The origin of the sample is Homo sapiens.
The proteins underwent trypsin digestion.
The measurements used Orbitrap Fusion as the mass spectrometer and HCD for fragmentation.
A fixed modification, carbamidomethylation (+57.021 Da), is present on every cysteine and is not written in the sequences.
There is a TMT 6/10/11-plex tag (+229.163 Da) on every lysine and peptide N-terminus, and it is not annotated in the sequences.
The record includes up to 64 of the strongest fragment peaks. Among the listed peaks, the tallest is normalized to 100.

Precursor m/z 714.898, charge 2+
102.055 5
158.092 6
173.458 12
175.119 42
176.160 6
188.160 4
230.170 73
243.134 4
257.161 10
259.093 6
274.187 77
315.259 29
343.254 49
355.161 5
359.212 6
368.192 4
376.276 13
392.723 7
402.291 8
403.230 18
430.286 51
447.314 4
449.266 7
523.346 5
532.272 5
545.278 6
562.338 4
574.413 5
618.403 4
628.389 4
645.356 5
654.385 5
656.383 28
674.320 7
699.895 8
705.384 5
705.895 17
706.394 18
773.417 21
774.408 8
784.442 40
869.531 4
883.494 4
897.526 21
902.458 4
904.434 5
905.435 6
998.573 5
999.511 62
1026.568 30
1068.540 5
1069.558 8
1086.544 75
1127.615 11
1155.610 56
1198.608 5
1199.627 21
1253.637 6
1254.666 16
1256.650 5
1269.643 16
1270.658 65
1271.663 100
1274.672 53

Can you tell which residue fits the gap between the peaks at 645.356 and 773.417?
Measured gap 128.061 versus residue mass 128.059: a match to glutamine (Q).

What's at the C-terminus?
Arginine (R).

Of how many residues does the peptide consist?
10 residues.

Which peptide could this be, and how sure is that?
LSPEQLEEVR, confident, 99%

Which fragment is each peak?
274.187 = y2, 1086.544 = y9, 230.170 = cleaved tag, 999.511 = y8, 1155.610 = b8, 430.286 = b2, 343.254 = b1, 175.119 = y1, 784.442 = b5, 1026.568 = b7, 315.259 = a1, 656.383 = b4, 897.526 = b6, 773.417 = y6, 403.230 = y3, 706.394 = parent-H2O++ M+1, 705.895 = parent-H2O++, 1127.615 = a8, 257.161 = y2-NH3, 402.291 = a2, 158.092 = y1-NH3, 259.093 = int EE, 645.356 = y5, 355.161 = int PEQ, 532.272 = y4, 998.573 = a7, 102.055 = imm. E, 1068.540 = y9-H2O, 243.134 = int LE, 902.458 = y7, 628.389 = a4, 869.531 = a6

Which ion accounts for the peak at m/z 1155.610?
What appears at m/z 1155.610 is b8, namely the first 8 residues (LSPEQLEE), charge 1+.

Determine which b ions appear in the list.
b1, b2, b4, b5, b6, b7 and b8.

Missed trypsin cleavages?
Zero.

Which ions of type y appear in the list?
y1, y2, y3, y4, y5, y6, y7, y8 and y9.